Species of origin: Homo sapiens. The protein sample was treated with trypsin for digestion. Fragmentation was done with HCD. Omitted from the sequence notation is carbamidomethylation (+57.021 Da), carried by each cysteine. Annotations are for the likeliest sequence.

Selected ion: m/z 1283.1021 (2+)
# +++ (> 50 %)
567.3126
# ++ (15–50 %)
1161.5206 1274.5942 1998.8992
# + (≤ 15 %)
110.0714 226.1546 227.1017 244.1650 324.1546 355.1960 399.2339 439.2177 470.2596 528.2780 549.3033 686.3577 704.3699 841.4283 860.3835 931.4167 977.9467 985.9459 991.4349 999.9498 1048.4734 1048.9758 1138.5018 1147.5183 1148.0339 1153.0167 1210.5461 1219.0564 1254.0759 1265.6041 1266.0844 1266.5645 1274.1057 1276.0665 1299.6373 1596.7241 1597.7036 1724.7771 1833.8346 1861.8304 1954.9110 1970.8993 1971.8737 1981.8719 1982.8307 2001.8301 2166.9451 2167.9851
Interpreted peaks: 110.0714 [imm H], 226.1546 [y2-H2O+], 227.1017 [int(PE)], 244.1650 [y2+], 324.1546 [int(PPE)], 355.1960 [y3-H2O+], 399.2339 [b3+], 470.2596 [y4+], 528.2780 [b4+], 549.3033 [y5-H2O+], 567.3126 [y5+], 686.3577 [y6-H2O+], 704.3699 [y6+], 841.4283 [y7+], 860.3835 [b7+], 931.4167 [b16++], 991.4349 [b8+], 999.9498 [b17++], 1048.4734 [b18++], 1048.9758 [b18++ 13C], 1138.5018 [b9+], 1153.0167 [b20-NH3++], 1161.5206 [b20++], 1266.5645 [b10+], 1274.1057 [parent-H2O++], 1274.5942 [parent-NH3++], 1299.6373 [y12+], 1596.7241 [b14+], 1724.7771 [b15+], 1833.8346 [a16+], 1861.8304 [b16+], 1970.8993 [a17+], 1981.8719 [b17-NH3+], 1998.8992 [b17+], 2166.9451 [y19+]
Suggested sequence: RLEEMSNMFQSSGVQHHPPEPK [99%]
Formula: C109H169N33O35S2 | Precursor mass error: -0.1 ppm | Backbone bonds with an ion: 12 of 21 | From protein: StAR-related lipid transfer protein 7, mitochondrial (STARD7, Q9NQZ5)